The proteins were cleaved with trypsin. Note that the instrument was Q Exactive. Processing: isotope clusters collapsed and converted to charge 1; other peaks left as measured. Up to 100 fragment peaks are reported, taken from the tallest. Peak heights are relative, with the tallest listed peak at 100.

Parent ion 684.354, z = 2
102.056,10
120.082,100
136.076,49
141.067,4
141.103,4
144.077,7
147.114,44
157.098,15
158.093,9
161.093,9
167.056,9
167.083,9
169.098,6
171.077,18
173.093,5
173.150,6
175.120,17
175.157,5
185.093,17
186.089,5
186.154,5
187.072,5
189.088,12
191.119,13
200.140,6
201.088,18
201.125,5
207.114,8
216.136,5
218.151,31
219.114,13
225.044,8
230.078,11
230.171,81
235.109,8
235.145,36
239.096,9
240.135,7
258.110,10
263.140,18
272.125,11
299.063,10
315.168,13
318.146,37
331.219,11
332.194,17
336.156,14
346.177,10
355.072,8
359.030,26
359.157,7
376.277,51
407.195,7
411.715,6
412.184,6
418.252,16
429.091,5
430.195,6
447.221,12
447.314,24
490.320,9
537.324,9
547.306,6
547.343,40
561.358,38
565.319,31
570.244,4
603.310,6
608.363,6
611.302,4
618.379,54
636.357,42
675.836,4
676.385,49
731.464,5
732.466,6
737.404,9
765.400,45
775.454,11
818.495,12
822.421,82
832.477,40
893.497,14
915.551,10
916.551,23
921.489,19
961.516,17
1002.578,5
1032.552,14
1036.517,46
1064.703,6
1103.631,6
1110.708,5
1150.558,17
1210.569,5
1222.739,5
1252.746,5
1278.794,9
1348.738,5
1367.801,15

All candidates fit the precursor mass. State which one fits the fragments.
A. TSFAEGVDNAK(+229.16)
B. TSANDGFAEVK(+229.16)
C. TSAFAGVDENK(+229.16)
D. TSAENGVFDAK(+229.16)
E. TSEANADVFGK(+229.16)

A, TSFAEGVDNAK(+229.16). b and y ions matched to peaks: 11 for A, 2 for B, 5 for C, 3 for D and 2 for E.

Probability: 0.99
Peak annotations: 376.28: y1, 447.31: y2, 561.36: y3, 676.39: y4, 775.45: y5, 832.48: y6, 961.52: y7, 1032.55: y8, 189.09: b2, 336.16: b3, 407.20: b4, 171.08: b2-H2O, 318.15: b3-H2O, 161.09: a2, 675.84: p-NH3²⁺, 258.11: int. AEG, 272.13: int. GVD, 102.06: imm E, 120.08: imm F, 230.17: tag ion